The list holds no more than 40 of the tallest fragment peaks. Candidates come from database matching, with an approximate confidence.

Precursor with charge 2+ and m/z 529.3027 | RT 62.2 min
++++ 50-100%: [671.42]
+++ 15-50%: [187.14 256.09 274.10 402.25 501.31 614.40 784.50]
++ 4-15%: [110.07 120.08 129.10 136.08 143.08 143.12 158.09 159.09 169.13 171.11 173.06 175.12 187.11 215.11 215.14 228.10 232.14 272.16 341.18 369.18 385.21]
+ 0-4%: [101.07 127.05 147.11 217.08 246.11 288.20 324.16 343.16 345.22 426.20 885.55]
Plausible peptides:
- GDTLGLVGLGR, probability 99%
Modifications: none
Elemental formula: C45H80N14O15
Calculated monoisotopic mass: 1056.5928 Da
Error: -1.8 ppm
Bond coverage: 9 of 10
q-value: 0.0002
Taxon: Drosophila melanogaster
Observed mass: 1056.591 Da
Residues the ladder does not order: G1-D2
Assigned peaks:
- y1 +R, 175.12
- y2 +G, 232.14
- y3 +L, 345.22
- y4 +G, 402.25
- y5 +V, 501.31
- y6 +L, 614.40
- y7 +G, 671.42
- y8 +L, 784.50
- y9 +T, 885.55
- b2 +GD, 173.06
- b3 +T, 274.10
- y1-17, 158.09
- y2-17, 215.11
- y4-17, 385.21
- b3-18, 256.09
- b4-18, 369.18
- b5-18, 426.20
- a3, 246.11
- int(LG-28), 143.12
- int(LG), 171.11
- int(TL-28), 187.14
- int(TL), 215.14
- int(DT), 217.08
- int(TLG), 272.16

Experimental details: The sample was prepared from Drosophila melanogaster. Proteins were proteolysed with trypsin. Peptides were fragmented with HCD and the spectra were recorded on Q Exactive.